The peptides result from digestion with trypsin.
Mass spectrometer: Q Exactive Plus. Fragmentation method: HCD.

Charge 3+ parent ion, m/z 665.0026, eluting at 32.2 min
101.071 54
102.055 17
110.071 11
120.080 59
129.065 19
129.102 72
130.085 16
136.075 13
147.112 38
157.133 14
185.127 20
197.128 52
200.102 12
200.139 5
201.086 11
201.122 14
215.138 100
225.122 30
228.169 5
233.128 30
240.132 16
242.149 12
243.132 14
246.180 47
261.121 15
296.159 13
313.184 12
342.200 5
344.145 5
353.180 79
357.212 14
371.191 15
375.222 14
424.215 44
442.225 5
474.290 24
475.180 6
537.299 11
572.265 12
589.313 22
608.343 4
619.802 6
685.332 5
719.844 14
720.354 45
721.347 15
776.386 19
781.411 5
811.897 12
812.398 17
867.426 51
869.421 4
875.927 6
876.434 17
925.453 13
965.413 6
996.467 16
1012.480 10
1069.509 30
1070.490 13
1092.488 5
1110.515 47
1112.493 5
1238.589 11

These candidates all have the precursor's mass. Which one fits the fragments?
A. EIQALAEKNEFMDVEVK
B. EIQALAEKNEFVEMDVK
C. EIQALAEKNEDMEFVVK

A fits best. Matched ions (b and y): 18 for A, 15 for B and 14 for C.

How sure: 99%
Assignments: 147.112 is y1 | 246.180 is y2 | 375.222 is y3 | 474.290 is y4 | 589.313 is y5 | 720.354 is y6 | 867.426 is y7 | 996.467 is y8 | 1110.515 is y9 | 1238.589 is y10 | 619.802 is y10^2 | 719.844 is y12^2 | 776.386 is y13^2 | 811.897 is y14^2 | 875.927 is y15^2 | 243.132 is b2 | 371.191 is b3 | 442.225 is b4 | 129.102 is y1-18 | 130.085 is y1-17 | 228.169 is y2-18 | 357.212 is y3-18 | 1092.488 is y9-18 | 225.122 is b2-18 | 353.180 is b3-18 | 424.215 is b4-18 | 537.299 is b5-18 | 608.343 is b6-18 | 102.055 is a1 | 215.138 is a2 | 157.133 is int(AL-28) | 185.127 is int(AL) | 200.102 is int(QA) | 201.086 is int(AE) | 242.149 is int(IQ) | 313.184 is int(IQA) | 344.145 is int(DVE) | 475.180 is int(MDVE) | 101.071 is imm(Q) | 120.080 is imm(F) | 812.398 is y14^2+i